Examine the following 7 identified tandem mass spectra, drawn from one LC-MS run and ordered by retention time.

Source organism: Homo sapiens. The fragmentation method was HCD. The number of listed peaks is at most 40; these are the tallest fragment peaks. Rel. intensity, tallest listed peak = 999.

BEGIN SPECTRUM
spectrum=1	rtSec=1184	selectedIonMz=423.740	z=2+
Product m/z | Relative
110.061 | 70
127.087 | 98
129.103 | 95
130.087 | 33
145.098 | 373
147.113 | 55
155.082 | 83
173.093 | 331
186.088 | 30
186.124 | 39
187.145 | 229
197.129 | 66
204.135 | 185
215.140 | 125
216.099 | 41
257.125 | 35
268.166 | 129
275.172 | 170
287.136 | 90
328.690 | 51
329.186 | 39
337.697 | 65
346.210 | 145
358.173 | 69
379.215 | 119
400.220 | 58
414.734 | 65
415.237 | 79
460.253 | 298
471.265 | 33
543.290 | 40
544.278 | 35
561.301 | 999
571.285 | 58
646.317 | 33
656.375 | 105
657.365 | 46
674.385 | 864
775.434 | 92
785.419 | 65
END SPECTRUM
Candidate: ATLTNAAGK
Match confidence: 0.99
Molecular formula: C35H63N11O13
Monoisotopic mass: 845.4607 Da
Bond coverage: 8 of 8
Order taken from the database: none
Peak labels:
129.103  y(1)-H2O
130.087  y(1)-NH3
145.098  a(2)
147.113  y(1)
155.082  b(2)-H2O
173.093  b(2)
186.088  internal NA
186.124  y(2)-H2O
187.145  internal TL-CO
197.129  internal TL-H2O
204.135  y(2)
215.140  internal TL
216.099  internal TN
257.125  internal NAA
268.166  b(3)-H2O
275.172  y(3)
287.136  internal TNA
328.690  y(7)-H2O++
329.186  y(4)-NH3
337.697  y(7)++
346.210  y(4)
358.173  internal TNAA
379.215  y(8)-H2O++
400.220  internal LTNA
414.734  prec-H2O++
460.253  y(5)
543.290  y(6)-H2O
544.278  y(6)-NH3
561.301  y(6)
656.375  y(7)-H2O
674.385  y(7)
775.434  y(8)

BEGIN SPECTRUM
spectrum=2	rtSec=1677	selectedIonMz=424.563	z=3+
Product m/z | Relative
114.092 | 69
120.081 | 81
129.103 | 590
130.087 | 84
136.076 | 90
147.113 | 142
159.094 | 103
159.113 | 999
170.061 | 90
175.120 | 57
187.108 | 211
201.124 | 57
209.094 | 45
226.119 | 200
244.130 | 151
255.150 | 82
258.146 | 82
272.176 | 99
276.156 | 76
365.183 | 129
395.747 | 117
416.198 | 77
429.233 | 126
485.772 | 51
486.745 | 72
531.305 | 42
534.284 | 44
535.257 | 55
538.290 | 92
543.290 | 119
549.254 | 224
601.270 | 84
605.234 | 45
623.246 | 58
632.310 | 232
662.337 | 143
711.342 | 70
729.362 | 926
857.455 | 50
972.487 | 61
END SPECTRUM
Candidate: SVIDKPPGMAEK
Match confidence: 0.99
Molecular formula: C55H94N14O18S
Monoisotopic mass: 1270.6591 Da
Bond coverage: 8 of 11
Organism: Homo sapiens
Order taken from the database: S1-V2, G8-A10
Peak labels:
129.103  y(1)-H2O
130.087  y(1)-NH3
147.113  y(1)
159.113  a(2)
187.108  b(2)
244.130  internal DK
258.146  y(2)-H2O
276.156  y(2)
365.183  y(7)++
429.233  y(8)++
486.745  y(9)++
534.284  y(10)-H2O++
535.257  y(5)
543.290  y(10)++
632.310  y(6)
711.342  y(7)-H2O
729.362  y(7)
857.455  y(8)
972.487  y(9)

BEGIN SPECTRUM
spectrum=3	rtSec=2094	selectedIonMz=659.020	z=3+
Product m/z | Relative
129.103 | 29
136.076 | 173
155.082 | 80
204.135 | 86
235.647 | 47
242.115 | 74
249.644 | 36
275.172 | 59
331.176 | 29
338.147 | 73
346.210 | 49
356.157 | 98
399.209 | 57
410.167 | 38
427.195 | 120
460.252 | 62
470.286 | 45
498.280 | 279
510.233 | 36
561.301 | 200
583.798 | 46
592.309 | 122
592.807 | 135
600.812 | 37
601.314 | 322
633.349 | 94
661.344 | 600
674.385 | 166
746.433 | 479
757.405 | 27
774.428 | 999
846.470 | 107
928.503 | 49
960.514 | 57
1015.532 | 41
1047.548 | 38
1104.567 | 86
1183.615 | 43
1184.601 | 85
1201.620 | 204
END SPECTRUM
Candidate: RQNVYIPGSNATLTNAAGK
Match confidence: 0.99
Molecular formula: C84H139N27O28
Monoisotopic mass: 1974.0283 Da
Bond coverage: 15 of 18
Order taken from the database: R1-N3, G18-K19
Peak labels:
129.103  y(1)-H2O
136.076  imm. Y
155.082  internal PG
204.135  y(2)
242.115  internal PGS
249.644  b(4)++
275.172  y(3)
331.176  b(5)++
346.210  y(4)
356.157  internal PGSN
399.209  b(3)
427.195  internal PGSNA
460.252  y(5)
470.286  a(4)
498.280  b(4)
561.301  y(6)
592.309  y(13)-H2O++
592.807  y(13)-NH3++
600.812  b(11)++
601.314  y(13)++
633.349  a(5)
661.344  b(5)
674.385  y(7)
746.433  a(6)
757.405  b(6)-NH3
774.428  b(6)
846.470  y(9)
928.503  b(8)
960.514  y(10)
1015.532  b(9)
1047.548  y(11)
1104.567  y(12)
1183.615  y(13)-H2O
1184.601  y(13)-NH3
1201.620  y(13)

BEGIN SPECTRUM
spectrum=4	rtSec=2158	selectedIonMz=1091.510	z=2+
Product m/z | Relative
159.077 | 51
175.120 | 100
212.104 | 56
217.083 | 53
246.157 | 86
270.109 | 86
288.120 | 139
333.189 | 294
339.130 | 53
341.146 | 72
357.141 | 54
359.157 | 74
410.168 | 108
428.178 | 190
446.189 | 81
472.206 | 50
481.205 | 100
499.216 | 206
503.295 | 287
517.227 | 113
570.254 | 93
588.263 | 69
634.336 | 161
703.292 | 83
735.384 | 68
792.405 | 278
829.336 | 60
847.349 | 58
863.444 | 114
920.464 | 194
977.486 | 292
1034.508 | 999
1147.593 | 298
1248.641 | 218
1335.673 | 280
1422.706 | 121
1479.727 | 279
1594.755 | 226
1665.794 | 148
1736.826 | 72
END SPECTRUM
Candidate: ASASEAADGSSTLGGGAGTMGLSAR
Match confidence: 0.95
Molecular formula: C85H144N28O37S
Monoisotopic mass: 2180.9968 Da
Bond coverage: 20 of 24
Order taken from the database: A1-S2, A3-E5, G21-L22
Peak labels:
159.077  b(2)
175.120  y(1)
212.104  b(3)-H2O
217.083  internal SE
246.157  y(2)
270.109  internal ASE-H2O
288.120  internal ASE
333.189  y(3)
359.157  internal ASEA
428.178  b(5)-H2O
446.189  b(5)
499.216  b(6)-H2O
503.295  y(5)
517.227  b(6)
570.254  b(7)-H2O
588.263  b(7)
634.336  y(6)
703.292  b(8)
735.384  y(7)
792.405  y(8)
829.336  b(10)-H2O
847.349  b(10)
863.444  y(9)
920.464  y(10)
977.486  y(11)
1034.508  y(12)
1147.593  y(13)
1248.641  y(14)
1335.673  y(15)
1422.706  y(16)
1479.727  y(17)
1594.755  y(18)
1665.794  y(19)
1736.826  y(20)

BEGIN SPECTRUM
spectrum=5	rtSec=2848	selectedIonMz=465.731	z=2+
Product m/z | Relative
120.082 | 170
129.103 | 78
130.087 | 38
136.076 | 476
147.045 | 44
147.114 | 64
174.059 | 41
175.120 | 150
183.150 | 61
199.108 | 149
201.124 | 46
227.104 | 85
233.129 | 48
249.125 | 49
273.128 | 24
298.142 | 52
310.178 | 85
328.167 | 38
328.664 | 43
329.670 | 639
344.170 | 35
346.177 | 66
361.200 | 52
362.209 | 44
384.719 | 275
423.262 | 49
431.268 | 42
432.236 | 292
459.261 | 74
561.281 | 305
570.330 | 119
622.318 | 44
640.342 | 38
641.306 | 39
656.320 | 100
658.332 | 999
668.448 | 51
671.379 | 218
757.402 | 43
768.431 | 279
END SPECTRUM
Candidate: [+42.0106]-MVPEAWR
Match confidence: 0.99
Molecular formula: C42H63N11O11S
Monoisotopic mass: 929.4429 Da
Bond coverage: 6 of 6
Order taken from the database: none
Peak labels:
174.059  b(1)
175.120  y(1)
199.108  internal PE-CO
227.104  internal PE
273.128  b(2)
298.142  internal PEA
329.670  y(5)++
344.170  y(2)-NH3
361.200  y(2)
432.236  y(3)
561.281  y(4)
641.306  y(5)-NH3
658.332  y(5)
757.402  y(6)

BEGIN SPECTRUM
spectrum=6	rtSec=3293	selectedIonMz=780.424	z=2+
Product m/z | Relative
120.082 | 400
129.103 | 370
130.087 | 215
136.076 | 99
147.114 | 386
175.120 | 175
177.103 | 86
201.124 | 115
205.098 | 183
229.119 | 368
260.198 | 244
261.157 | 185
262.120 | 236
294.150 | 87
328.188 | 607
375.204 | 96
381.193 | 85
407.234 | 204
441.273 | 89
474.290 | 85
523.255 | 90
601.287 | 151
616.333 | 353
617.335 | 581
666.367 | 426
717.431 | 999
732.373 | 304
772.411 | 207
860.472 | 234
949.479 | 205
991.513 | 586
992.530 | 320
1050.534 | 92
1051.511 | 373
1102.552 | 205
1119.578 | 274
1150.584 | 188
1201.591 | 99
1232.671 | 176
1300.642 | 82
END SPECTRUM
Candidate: LDVLQMKEEDVLK
Match confidence: 0.99
Molecular formula: C68H118N16O23S
Monoisotopic mass: 1558.8276 Da
Bond coverage: 10 of 12
Order taken from the database: L1-D2
Peak labels:
129.103  y(1)-H2O
130.087  y(1)-NH3
147.114  y(1)
201.124  a(2)
229.119  b(2)
260.198  y(2)
328.188  b(3)
441.273  b(4)
474.290  y(4)
601.287  b(10)++
666.367  y(11)++
732.373  y(6)
860.472  y(7)
991.513  y(8)
1102.552  y(9)-NH3
1119.578  y(9)
1201.591  b(10)
1232.671  y(10)
1300.642  b(11)

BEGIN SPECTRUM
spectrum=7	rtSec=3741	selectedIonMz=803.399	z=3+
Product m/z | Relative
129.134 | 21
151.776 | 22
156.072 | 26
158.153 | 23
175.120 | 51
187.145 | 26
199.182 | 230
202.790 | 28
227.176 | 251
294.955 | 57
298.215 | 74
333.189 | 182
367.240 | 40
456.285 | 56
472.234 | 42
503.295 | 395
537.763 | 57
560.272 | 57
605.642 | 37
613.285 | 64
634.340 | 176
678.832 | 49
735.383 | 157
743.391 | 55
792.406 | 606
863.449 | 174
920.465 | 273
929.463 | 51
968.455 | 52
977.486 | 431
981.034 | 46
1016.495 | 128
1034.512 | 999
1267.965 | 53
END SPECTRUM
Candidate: ILASASEAADGSSTLGGGAGTMGLSAR
Match confidence: 0.99
Molecular formula: C97H166N30O39S
Monoisotopic mass: 2407.1649 Da
Bond coverage: 15 of 26
Order taken from the database: S4-A5, S6-A8, A9-D10, G11-L15, G23-L24, S25-A26
Peak labels:
175.120  y(1)
199.182  a(2)
227.176  b(2)
298.215  b(3)
333.189  y(3)
367.240  b(4)-H2O
456.285  b(5)
503.295  y(5)
634.340  y(6)
735.383  y(7)
743.391  b(8)
792.406  y(8)
863.449  y(9)
920.465  y(10)
929.463  b(10)
977.486  y(11)
1016.495  y(12)-H2O
1034.512  y(12)